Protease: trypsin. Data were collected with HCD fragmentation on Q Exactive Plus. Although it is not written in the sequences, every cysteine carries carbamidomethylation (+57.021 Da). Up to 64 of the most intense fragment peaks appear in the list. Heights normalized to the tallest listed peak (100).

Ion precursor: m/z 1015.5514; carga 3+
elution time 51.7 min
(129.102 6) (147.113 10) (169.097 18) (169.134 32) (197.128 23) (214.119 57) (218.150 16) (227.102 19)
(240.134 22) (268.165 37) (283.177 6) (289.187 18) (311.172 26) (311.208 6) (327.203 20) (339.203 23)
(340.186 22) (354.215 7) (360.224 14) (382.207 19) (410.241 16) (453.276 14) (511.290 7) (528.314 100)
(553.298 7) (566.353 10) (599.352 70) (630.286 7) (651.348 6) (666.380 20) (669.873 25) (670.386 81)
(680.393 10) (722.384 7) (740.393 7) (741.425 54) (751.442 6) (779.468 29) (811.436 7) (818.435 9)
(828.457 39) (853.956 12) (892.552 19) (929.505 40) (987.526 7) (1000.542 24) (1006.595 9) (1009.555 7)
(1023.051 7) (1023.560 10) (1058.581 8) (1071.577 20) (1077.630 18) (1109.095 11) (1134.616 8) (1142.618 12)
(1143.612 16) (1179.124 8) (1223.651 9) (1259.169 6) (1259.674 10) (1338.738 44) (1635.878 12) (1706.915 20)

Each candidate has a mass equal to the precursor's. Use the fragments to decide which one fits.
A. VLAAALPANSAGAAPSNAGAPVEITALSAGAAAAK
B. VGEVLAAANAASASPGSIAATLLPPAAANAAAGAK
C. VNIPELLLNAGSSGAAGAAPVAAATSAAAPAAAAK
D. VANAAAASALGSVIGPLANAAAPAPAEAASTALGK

Result: C, VNIPELLLNAGSSGAAGAAPVAAATSAAAPAAAAK. In terms of matched b and y ions, the counts are 4 for A, 3 for B, 25 for C and 1 for D.

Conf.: 99%
Fragment ions: 147.113 [y1]; 218.150 [y2]; 289.187 [y3]; 360.224 [y4]; 528.314 [y6]; 599.352 [y7]; 670.386 [y8]; 741.425 [y9]; 828.457 [y10]; 929.505 [y11]; 1000.542 [y12]; 1071.577 [y13]; 1142.618 [y14]; 1338.738 [y16]; 669.873 [y16(2+)]; 214.119 [b2]; 327.203 [b3]; 553.298 [b5]; 666.380 [b6]; 779.468 [b7]; 892.552 [b8]; 1006.595 [b9]; 1077.630 [b10]; 1635.878 [b18]; 1706.915 [b19]; 129.102 [y1-H2O]; 511.290 [y6-NH3]; 811.436 [y10-NH3]; 1009.555 [prec-H2O(3+)]; 169.097 [int(AP)]; 169.134 [int(PV-CO)]; 197.128 [int(PV)]; 227.102 [int(PE)]; 240.134 [int(AAP)]; 268.165 [int(APV)]; 311.172 [int(AAAP)]; 339.203 [int(AAPV)]; 340.186 [int(IPE)]; 382.207 [int(PAAAA)]; 410.241 [int(PVAAA)]; 566.353 [int(PELLL)]; 1143.612 [y14 M+1]